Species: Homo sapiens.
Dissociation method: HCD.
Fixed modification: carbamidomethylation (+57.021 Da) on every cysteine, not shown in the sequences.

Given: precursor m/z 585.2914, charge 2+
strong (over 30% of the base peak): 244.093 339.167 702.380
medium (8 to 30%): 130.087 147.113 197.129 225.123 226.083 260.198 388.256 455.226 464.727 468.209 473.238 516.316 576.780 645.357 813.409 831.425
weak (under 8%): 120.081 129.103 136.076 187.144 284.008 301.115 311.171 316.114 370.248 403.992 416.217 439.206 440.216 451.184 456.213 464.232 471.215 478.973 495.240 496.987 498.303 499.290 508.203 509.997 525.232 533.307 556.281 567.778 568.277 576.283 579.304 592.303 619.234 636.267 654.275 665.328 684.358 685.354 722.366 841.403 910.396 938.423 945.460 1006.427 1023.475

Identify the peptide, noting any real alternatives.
{"[Gln->pyro-Glu]-QINEGEQQLK": "90%"}

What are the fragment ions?
y1 (147.113); y2 (260.198); y3 (388.256); y4 (516.316); y5 (645.357); y6 (702.380); y7 (831.425); y7²⁺ (416.217); y8 (945.460); y8²⁺ (473.238); b2 (225.123); b3 (339.167); b4 (468.209); b5 (525.232); b6 (654.275); b8 (910.396); b9 (1023.475); y1-H2O (129.103); y1-NH3 (130.087); y3-H2O (370.248); y4-H2O (498.303); y4-NH3 (499.290); y6-NH3 (685.354); y7-H2O (813.409); y8-H2O²⁺ (464.232); y8-NH3²⁺ (464.727); b4-NH3 (451.184); b5-NH3 (508.203); b6-H2O (636.267); a2 (197.129); a3 (311.171); a4 (440.216); precursor-H2O²⁺ (576.283); precursor-NH3²⁺ (576.780); internal NE-H2O (226.083); internal NE (244.093); internal NEG (301.115); internal EGE (316.114)

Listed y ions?
y1, y2, y3, y4, y5, y6, y7 and y8.